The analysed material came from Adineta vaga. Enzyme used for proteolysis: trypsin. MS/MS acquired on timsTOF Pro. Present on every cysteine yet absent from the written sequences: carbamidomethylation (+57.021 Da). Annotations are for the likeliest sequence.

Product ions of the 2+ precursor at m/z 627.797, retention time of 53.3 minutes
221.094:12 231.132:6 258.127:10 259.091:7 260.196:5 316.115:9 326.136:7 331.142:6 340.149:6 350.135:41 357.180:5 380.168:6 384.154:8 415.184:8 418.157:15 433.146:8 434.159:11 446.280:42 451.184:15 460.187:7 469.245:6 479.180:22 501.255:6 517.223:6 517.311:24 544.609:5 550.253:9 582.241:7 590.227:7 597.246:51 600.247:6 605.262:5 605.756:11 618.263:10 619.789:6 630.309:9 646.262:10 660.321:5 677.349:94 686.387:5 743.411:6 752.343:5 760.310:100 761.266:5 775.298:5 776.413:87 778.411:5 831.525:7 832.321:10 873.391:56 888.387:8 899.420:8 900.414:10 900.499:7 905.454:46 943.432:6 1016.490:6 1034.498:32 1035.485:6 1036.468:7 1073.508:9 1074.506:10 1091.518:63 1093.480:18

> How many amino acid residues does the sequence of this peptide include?
The peptide has 10 residues.

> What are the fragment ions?
y2 260.196 | y3 446.280 | y4 517.311 | y5 677.349 | y6 776.413 | y7 905.454 | y8 1034.498 | y9 1091.518 | b2 221.094 | b3 350.135 | b4 479.180 | y5-NH3 660.321 | y8-H2O 1016.490 | y9-H2O 1073.508 | y9-NH3 1074.506 | a4 451.184 | int(EE) 259.091 | int(GEE) 316.115 | int(VCA) 331.142 | int(GEEV) 415.184 | int(CAW) 418.157 | int(EVCA) 460.187 | int(VCAW) 517.223

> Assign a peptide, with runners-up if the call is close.
YGEEVCAWIK (confident, 99%)

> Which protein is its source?
Medium-chain acyl-CoA ligase ACSF2, mitochondrial (OXD698_LOCUS22550, A0A819G0S5, Adineta steineri), residues 525 to 534; number of other genes with the same peptide: 25.

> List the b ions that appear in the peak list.
b2, b3 and b4.

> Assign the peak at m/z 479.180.
m/z 479.180 is assigned as b4, that is, the first 4 residues (YGEE), charge 1+.

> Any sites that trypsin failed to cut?
No site was missed.